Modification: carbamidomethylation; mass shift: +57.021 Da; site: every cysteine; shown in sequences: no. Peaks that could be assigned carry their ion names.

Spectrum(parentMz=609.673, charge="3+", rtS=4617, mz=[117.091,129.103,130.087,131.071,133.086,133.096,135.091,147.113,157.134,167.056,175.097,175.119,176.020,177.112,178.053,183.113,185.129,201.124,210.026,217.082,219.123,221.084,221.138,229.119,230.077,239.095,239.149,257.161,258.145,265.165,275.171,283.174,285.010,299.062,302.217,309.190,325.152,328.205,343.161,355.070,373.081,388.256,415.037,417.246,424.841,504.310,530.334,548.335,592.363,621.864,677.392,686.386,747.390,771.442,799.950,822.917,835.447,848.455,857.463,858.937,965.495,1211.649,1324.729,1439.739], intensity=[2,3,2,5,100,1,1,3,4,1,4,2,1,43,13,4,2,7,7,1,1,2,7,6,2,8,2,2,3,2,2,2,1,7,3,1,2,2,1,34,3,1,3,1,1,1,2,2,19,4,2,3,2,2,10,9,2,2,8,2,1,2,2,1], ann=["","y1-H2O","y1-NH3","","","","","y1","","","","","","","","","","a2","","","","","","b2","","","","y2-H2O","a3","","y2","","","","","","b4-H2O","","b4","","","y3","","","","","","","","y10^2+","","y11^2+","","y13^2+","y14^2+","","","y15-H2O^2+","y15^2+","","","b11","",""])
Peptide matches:
- LDGGIEPYRLPEVIQK (prob. 99%)
PTMs: none
Molecular formula: C83H135N21O25
Calculated monoisotopic mass: 1825.9938 Da
Matched intensity: 16%
Bonds covered: 10 of 15
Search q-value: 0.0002
Order taken from the database: P7-P11, E12-V13

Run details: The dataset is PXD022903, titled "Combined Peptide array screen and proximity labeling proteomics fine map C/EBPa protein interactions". The sample originates from Homo sapiens. Sample details: strain: NB4; material: cells; genotype: BirA* ligase only (control); extract: neutravidin pulldown of biotinylated proteins; method: BioID, label-free DDA, Q Exactive HF-X. Digestion of the proteins employed trypsin. Fragmented by HCD.